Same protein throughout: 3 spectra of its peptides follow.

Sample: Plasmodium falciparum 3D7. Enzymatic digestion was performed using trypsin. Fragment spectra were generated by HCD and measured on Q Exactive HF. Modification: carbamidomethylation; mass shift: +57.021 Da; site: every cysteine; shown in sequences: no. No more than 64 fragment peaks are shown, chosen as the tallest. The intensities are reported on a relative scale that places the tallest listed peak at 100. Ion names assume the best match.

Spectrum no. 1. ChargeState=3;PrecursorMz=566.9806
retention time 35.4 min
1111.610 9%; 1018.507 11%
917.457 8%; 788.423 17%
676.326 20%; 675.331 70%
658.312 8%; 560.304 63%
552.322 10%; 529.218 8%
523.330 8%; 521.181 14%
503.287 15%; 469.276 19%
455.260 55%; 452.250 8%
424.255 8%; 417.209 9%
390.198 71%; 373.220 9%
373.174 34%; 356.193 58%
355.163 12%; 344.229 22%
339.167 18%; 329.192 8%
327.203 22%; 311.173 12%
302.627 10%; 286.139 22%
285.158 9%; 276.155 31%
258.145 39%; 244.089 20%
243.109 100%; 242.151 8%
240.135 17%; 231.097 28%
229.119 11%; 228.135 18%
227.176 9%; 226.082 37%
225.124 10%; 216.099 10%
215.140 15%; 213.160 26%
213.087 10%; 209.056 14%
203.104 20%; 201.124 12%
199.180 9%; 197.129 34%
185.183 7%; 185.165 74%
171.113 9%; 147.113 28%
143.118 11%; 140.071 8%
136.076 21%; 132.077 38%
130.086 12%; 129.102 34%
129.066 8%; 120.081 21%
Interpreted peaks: 147.113: y1, 276.155: y2, 390.198: y3, 503.287: y4, 560.304: y5, 675.331: y6, 788.423: y7, 917.457: y8, 1018.507: y9, 213.160: b2, 327.203: b3, 455.260: b4, 129.102: y1-H2O, 130.086: y1-NH3, 258.145: y2-H2O, 373.174: y3-NH3, 185.165: a2, 143.118: int. GI-CO, 171.113: int. GI, 197.129: int. LT-H2O, 199.180: int. IL-CO, 201.124: int. ID-CO, 203.104: int. TE-CO, 213.087: int. TE-H2O, 215.140: int. LT, 227.176: int. IL, 228.135: int. IN, 229.119: int. ID, 231.097: int. TE, 242.151: int. QI, 243.109: int. NQ, 285.158: int. GIN, 286.139: int. IDG, 356.193: int. INQ, 469.276: int. INQI
Sequences that fit:
1. VINQILTEIDGINEK (confidence 0.99)

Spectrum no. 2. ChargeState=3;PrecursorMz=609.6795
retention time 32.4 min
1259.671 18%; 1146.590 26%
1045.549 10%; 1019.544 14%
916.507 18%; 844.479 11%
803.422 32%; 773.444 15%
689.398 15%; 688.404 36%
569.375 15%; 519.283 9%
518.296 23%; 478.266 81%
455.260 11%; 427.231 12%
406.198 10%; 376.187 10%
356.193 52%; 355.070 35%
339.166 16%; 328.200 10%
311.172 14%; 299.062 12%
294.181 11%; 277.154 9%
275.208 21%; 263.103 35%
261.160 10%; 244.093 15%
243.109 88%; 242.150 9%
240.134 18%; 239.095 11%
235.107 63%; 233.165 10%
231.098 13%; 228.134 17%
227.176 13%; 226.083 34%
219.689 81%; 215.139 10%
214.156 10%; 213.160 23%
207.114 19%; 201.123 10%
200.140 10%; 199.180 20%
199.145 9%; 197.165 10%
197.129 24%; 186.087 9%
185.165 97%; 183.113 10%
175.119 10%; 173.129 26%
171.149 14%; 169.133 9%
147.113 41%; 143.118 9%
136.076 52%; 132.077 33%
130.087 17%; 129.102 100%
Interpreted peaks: 147.113: y1, 275.208: y2, 518.296: y4, 688.404: y6, 803.422: y7, 916.507: y8, 1045.549: y9, 1146.590: y10, 1259.671: y11, 213.160: b2, 455.260: b4, 129.102: y1-H2O, 130.087: y1-NH3, 185.165: a2, 356.193: int. INQ
Sequences that fit:
1. VINQILTEIDGINEKK (confidence 0.99)

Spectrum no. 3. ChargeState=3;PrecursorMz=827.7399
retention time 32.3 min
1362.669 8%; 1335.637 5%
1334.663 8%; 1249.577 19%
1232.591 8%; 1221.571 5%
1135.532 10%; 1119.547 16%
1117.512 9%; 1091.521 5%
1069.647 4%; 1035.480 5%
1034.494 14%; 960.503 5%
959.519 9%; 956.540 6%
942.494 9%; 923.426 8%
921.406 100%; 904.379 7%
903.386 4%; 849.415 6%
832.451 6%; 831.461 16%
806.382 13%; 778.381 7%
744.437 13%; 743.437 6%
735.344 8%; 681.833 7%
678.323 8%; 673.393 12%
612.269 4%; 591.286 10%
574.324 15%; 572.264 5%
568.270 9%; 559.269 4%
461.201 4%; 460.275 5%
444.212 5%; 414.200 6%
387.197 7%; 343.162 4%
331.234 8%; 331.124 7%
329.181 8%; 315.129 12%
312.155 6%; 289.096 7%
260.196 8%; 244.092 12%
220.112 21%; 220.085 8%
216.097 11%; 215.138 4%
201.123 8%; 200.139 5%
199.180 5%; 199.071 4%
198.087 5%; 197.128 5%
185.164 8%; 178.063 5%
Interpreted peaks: 260.196: y2, 331.234: y3, 460.275: y4, 574.324: y5, 673.393: y6, 744.437: y7, 831.461: y8, 959.519: y9, 1119.547: y10, 387.197: b3, 444.212: b4, 591.286: b5, 678.323: b6, 735.344: b7, 806.382: b8, 921.406: b9, 461.201: b9²⁺, 1034.494: b10, 1135.532: b11, 568.270: b11²⁺, 1249.577: b12, 1362.669: b13, 681.833: b13²⁺, 942.494: y9-NH3, 903.386: b9-H2O, 904.379: b9-NH3, 1117.512: b11-H2O, 559.269: b11-H2O²⁺, 778.381: a8, 1334.663: a13, 197.128: int. IT-H2O, 198.087: int. TN-H2O, 215.138: int. IT, 216.097: int. TN, 244.092: int. NE, 289.096: int. CQ, 315.129: int. NEA, 329.181: int. ITN, 331.124: int. SGAD, 343.162: int. VNE, 414.200: int. AVNE
Sequences that fit:
1. RTEGFSGADITNLCQSAVNEAIK (confidence 0.99)

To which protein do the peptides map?
Putative cell division cycle ATPase (PF07_0047, P46468).

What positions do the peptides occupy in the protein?
VINQILTEIDGINEK (1055-1069), VINQILTEIDGINEKK (1055-1070), RTEGFSGADITNLCQSAVNEAIK (1133-1155).

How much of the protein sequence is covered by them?
They account for 39 of the protein's 1229 residues (3%).